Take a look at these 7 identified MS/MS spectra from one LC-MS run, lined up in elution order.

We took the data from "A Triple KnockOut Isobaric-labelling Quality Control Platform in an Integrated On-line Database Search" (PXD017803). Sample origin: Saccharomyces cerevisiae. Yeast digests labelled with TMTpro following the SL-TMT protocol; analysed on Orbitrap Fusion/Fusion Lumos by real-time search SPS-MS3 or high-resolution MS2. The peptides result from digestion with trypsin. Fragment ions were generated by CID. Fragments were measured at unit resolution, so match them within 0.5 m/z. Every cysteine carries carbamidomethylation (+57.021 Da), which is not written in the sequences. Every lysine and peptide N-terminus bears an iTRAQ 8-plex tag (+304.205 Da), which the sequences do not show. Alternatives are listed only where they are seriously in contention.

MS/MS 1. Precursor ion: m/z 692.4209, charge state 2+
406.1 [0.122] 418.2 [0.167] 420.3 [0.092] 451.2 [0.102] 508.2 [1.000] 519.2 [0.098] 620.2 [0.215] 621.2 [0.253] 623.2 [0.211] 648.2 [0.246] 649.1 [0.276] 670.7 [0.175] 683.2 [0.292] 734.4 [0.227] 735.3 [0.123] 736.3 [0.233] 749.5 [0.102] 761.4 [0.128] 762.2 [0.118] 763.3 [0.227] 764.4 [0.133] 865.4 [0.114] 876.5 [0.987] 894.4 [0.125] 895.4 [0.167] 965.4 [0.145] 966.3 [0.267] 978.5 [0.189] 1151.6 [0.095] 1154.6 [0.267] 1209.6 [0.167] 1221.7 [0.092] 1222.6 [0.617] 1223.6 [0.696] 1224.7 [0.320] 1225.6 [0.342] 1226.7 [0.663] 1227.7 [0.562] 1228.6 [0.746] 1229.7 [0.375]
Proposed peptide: TLEIDGK
Estimated confidence: almost certain, 99%
Could also be: none in contention
Mass error: +3.0 ppm
Matched intensity: 34%
Source protein: GTP-binding protein YPT31/YPT8 (YPT31, P38555)
Species: Saccharomyces cerevisiae
Peak labels:
m/z 451.2: y1
m/z 508.2: y2
m/z 623.2: y3
m/z 736.3: y4
m/z 865.4: y5
m/z 978.5: y6
m/z 406.1: b1
m/z 519.2: b2
m/z 648.2: b3
m/z 761.4: b4
m/z 876.5: b5
m/z 620.2: a3
m/z 683.2: prec-H2O++

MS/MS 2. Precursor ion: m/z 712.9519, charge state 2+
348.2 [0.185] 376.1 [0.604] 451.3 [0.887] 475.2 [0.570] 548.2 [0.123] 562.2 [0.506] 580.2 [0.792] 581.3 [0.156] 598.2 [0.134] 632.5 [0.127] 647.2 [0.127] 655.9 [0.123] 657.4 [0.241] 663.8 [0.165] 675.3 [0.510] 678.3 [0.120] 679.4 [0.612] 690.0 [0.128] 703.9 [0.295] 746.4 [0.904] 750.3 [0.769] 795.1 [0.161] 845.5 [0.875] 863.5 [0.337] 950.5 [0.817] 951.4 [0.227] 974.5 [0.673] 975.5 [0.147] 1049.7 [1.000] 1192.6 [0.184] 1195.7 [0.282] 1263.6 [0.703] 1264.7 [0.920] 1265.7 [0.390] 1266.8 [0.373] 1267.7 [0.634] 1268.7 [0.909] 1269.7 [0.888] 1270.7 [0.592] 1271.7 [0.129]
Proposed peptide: AVSLAVEK
Estimated confidence: almost certain, 99%
Could also be: none in contention
Mass error: +2.3 ppm
Matched intensity: 61%
Source protein: T-complex protein 1 subunit eta (CCT7, P42943)
Species: Saccharomyces cerevisiae
Peak labels:
m/z 451.3: y1
m/z 580.2: y2
m/z 679.4: y3
m/z 750.3: y4
m/z 863.5: y5
m/z 950.5: y6
m/z 1049.7: y7
m/z 376.1: b1
m/z 475.2: b2
m/z 562.2: b3
m/z 675.3: b4
m/z 746.4: b5
m/z 845.5: b6
m/z 974.5: b7
m/z 657.4: b4-H2O
m/z 348.2: a1
m/z 703.9: prec-H2O++
m/z 581.3: y2 13C
m/z 951.4: y6 13C
m/z 975.5: b7 13C

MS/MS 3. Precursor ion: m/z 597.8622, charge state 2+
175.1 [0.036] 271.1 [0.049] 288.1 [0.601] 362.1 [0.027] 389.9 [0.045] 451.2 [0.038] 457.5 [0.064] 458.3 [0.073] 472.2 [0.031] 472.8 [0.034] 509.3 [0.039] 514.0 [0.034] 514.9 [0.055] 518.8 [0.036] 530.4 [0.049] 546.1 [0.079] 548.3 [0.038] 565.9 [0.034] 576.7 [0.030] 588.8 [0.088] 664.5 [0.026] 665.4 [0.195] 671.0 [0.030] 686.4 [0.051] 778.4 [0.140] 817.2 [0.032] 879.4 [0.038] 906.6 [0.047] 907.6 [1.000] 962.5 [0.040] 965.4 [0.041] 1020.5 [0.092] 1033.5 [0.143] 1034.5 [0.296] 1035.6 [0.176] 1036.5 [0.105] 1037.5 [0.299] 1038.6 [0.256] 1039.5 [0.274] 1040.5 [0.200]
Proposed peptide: GFGVIELR
Estimated confidence: almost certain, 99%
Could also be: none in contention
Mass error: +2.0 ppm
Matched intensity: 49%
Source protein: tRNA ligase (TRL1, P09880)
Species: Saccharomyces cerevisiae
Peak labels:
m/z 175.1: y1
m/z 288.1: y2
m/z 530.4: y4
m/z 686.4: y6
m/z 362.1: b1
m/z 509.3: b2
m/z 665.4: b4
m/z 778.4: b5
m/z 907.6: b6
m/z 1020.5: b7
m/z 271.1: y2-NH3
m/z 548.3: b3-H2O
m/z 879.4: a6
m/z 588.8: prec-H2O++

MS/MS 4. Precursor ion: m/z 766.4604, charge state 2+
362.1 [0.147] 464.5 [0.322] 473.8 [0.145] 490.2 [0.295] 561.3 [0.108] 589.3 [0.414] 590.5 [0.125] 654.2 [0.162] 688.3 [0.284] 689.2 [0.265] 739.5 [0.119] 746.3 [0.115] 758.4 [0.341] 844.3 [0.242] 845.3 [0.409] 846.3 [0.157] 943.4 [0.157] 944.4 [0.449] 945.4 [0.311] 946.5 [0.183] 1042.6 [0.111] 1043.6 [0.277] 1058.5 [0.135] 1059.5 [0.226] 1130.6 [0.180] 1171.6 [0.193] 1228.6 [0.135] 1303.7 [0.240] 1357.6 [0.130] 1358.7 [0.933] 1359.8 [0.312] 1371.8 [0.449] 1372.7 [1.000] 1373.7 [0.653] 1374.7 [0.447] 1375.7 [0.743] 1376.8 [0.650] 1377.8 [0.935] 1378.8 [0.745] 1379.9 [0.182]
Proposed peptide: GQVVGSIIALDR
Estimated confidence: almost certain, 99%
Could also be: none in contention
Mass error: +1.7 ppm
Matched intensity: 19%
Source protein: Orotate phosphoribosyltransferase 1 (URA5, P13298)
Species: Saccharomyces cerevisiae
Peak labels:
m/z 844.3: y8
m/z 943.4: y9
m/z 1042.6: y10
m/z 362.1: b1
m/z 490.2: b2
m/z 589.3: b3
m/z 688.3: b4
m/z 1058.5: b8
m/z 1357.6: b11
m/z 561.3: a3
m/z 758.4: prec-NH3++
m/z 590.5: b3 13C

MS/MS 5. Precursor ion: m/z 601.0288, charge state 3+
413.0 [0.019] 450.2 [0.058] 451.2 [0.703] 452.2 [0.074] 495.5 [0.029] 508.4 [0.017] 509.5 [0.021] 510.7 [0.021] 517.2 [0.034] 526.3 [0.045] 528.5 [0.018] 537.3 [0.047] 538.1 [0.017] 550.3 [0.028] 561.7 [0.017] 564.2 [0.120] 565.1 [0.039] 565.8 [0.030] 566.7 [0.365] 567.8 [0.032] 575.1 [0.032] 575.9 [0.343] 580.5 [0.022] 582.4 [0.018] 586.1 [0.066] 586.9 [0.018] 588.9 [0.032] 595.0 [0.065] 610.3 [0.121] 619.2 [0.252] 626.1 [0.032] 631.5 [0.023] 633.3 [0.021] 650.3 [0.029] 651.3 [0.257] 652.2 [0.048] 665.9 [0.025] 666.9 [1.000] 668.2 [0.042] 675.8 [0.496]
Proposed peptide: FQELQTVSIK
Estimated confidence: almost certain, 99%
Could also be: none in contention
Mass error: +2.2 ppm
Matched intensity: 59%
Source protein: DNA-directed RNA polymerase I subunit RPA135 (RPA135, P22138)
Species: Saccharomyces cerevisiae
Peak labels:
m/z 451.2: y1
m/z 564.2: y2
m/z 651.3: y3
m/z 575.9: b7++
m/z 619.2: b8++
m/z 566.7: b7-H2O++
m/z 610.3: b8-H2O++
m/z 675.8: b9++ or y9++
m/z 565.1: y2 13C
m/z 652.2: y3 13C

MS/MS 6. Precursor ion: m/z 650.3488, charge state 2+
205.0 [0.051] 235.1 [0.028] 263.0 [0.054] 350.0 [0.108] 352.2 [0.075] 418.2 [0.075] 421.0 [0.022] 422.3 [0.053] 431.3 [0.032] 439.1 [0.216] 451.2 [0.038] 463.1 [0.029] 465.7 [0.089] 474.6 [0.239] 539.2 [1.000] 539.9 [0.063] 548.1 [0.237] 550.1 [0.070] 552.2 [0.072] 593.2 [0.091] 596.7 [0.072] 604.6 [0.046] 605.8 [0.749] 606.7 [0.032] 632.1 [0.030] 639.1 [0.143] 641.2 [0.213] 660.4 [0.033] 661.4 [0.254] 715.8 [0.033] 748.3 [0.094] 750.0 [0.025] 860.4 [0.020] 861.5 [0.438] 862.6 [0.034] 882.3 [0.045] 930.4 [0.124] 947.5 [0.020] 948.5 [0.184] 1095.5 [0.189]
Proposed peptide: LGWSLSFDA
Estimated confidence: almost certain, 99%
Could also be: none in contention
Mass error: +1.3 ppm
Matched intensity: 41%
Source protein: Non-selective voltage-gated ion channel 1 (POR1, P04840)
Species: Saccharomyces cerevisiae
Peak labels:
m/z 205.0: y2
m/z 352.2: y3
m/z 439.1: y4
m/z 552.2: y5
m/z 639.1: y6
m/z 882.3: y8
m/z 418.2: b1
m/z 661.4: b3
m/z 748.3: b4
m/z 861.5: b5
m/z 948.5: b6
m/z 1095.5: b7
m/z 930.4: b6-H2O
m/z 641.2: prec-H2O++
m/z 862.6: b5 13C

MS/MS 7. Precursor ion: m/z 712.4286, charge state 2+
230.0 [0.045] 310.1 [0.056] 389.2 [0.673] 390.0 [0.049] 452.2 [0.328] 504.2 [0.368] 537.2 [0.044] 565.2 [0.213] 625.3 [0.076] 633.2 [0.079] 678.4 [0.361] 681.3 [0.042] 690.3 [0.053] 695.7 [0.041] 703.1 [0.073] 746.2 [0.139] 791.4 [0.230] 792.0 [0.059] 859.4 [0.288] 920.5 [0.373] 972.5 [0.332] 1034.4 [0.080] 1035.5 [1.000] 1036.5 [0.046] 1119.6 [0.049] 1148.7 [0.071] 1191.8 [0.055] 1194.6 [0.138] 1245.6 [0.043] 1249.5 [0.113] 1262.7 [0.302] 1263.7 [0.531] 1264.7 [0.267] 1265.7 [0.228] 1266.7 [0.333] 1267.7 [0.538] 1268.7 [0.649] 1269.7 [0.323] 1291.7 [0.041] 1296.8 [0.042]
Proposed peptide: FILLEDLTR
Estimated confidence: almost certain, 99%
Could also be: none in contention
Mass error: +2.6 ppm
Matched intensity: 53%
Source protein: Inositol hexakisphosphate kinase 1 (KCS1, Q12494)
Species: Saccharomyces cerevisiae
Peak labels:
m/z 389.2: y3
m/z 504.2: y4
m/z 633.2: y5
m/z 746.2: y6
m/z 859.4: y7
m/z 972.5: y8
m/z 452.2: b1
m/z 565.2: b2
m/z 678.4: b3
m/z 791.4: b4
m/z 920.5: b5
m/z 1035.5: b6
m/z 1148.7: b7
m/z 1249.5: b8
m/z 537.2: a2
m/z 1036.5: b6 13C